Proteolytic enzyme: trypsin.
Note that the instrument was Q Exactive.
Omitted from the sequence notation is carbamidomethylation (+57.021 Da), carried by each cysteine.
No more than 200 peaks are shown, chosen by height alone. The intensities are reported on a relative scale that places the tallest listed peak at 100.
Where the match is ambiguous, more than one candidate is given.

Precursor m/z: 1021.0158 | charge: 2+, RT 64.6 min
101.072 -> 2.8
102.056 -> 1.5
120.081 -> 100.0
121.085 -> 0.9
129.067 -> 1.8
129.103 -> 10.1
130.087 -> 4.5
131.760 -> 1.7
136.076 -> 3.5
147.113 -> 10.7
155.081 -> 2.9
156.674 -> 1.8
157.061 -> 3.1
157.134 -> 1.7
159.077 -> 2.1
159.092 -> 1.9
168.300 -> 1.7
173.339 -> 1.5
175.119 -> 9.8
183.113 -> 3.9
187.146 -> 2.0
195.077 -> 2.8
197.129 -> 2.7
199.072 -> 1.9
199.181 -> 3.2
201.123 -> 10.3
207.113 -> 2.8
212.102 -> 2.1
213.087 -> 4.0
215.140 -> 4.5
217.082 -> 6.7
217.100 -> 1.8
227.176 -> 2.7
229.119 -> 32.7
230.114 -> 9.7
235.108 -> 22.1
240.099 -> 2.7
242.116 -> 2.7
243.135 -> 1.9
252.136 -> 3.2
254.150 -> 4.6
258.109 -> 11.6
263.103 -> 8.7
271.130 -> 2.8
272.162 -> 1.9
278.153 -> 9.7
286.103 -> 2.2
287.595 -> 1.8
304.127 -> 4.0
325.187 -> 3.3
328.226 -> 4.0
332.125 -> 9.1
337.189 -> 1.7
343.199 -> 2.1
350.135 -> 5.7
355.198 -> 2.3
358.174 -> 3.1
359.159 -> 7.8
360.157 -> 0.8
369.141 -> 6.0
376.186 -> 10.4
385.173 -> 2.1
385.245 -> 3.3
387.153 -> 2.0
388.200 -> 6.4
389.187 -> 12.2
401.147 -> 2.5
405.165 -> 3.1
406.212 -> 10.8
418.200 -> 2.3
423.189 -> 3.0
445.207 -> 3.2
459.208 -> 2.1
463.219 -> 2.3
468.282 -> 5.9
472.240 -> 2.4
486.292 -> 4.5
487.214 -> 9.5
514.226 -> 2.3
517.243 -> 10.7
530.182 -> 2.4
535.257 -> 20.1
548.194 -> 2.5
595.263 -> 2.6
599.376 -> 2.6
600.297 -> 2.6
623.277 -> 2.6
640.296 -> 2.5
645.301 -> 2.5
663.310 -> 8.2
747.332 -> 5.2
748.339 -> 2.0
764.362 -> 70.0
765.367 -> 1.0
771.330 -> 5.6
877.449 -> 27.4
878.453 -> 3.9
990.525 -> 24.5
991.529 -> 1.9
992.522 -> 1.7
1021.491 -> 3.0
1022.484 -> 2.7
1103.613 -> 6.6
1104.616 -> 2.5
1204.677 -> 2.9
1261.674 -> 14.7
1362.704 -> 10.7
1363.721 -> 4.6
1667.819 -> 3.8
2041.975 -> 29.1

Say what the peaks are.
147.113 = y1+, 278.153 = y2+, 406.212 = y3+, 535.257 = y4+, 663.310 = y5+, 764.362 = y6+, 877.449 = y7+, 990.525 = y8+, 1103.613 = y9+, 1261.674 = y11+, 229.119 = b2+, 376.186 = b3+, 463.219 = b4+, 129.103 = y1-H2O+, 130.087 = y1-NH3+, 388.200 = y3-H2O+, 389.187 = y3-NH3+, 517.243 = y4-H2O+, 645.301 = y5-H2O+, 747.332 = y6-NH3+, 358.174 = b3-H2O+, 445.207 = b4-H2O+, 201.123 = a2+, 159.077 = TG internal, 187.146 = TL-CO internal, 197.129 = TL-H2O internal, 199.072 = SE-H2O internal, 199.181 = LL-CO internal, 207.113 = FS-CO internal, 212.102 = TQ-H2O internal, 215.140 = TL internal, 217.082 = SE internal, 227.176 = LL internal, 230.114 = TQ internal, 235.108 = FS internal, 240.099 = QE-H2O internal, 254.150 = GTL-H2O internal, 258.109 = QE internal, 263.103 = DF internal, 272.162 = GTL internal, 325.187 = ITQ-H2O internal, 328.226 = TLL internal, 332.125 = DFS-H2O internal, 343.199 = ITQ internal, 350.135 = DFS internal, 359.159 = TQE internal, 385.245 = GTLL internal, 405.165 = SSET internal, 472.240 = ITQE internal, 487.214 = TQEQ internal, 101.072 = immonium Q, 102.056 = immonium E, 120.081 = immonium F, 121.085 = immonium F iso1, 748.339 = y6-NH3+ iso1, 765.367 = y6+ iso1, 878.453 = y7+ iso1, 991.529 = y8+ iso1, 1104.616 = y9+ iso1

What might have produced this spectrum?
{"LDFSSETGTLLITQEQMK": "99%"}

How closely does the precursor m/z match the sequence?
Referenced to the computed m/z of 1021.0115, the error is +4.2 ppm.

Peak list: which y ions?
y1, y2, y3, y4, y5, y6, y7, y8, y9 and y11.

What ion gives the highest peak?
The peak at m/z 120.081 comes from immonium F, that is, the immonium ion of phenylalanine.